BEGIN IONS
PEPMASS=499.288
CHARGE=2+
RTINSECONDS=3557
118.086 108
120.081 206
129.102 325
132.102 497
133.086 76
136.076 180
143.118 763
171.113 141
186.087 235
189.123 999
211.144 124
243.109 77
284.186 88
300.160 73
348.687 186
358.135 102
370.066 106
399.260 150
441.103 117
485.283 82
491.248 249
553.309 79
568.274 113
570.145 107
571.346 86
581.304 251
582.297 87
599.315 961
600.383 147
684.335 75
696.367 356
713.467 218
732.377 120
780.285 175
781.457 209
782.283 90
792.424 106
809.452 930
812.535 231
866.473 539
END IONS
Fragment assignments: 132.10 (y1), 171.11 (y2-H2O), 189.12 (y2), 211.14 (internal-PL), 243.11 (internal-NQ), 300.16 (b5(2+)), 348.69 (b6(2+)), 358.14 (internal-NQD), 399.26 (y4), 581.30 (b5-H2O), 599.32 (b5), 696.37 (b6), 781.46 (a7), 792.42 (b7-NH3), 809.45 (b7), 866.47 (b8)
Peptide call: KINQDPLGI (99%)
Modified residues: none
Theoretical neutral mass: 996.5604 Da
Matched intensity: 58%
Bonds covered: 4 of 8
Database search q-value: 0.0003
Stretches of unproven order: K1-D5

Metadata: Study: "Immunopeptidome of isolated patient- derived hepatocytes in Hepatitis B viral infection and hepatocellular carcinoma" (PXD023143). The sample was taken from Homo sapiens. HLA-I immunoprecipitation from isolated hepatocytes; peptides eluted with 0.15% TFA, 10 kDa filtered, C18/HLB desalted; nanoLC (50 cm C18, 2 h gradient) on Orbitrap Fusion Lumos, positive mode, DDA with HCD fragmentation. Sample conditions: extract: HLA-I bound peptides (immunoprecipitation). Protease treatment was omitted before the peptides were measured. Spectra were acquired by HCD fragmentation; the instrument was Orbitrap Fusion Lumos.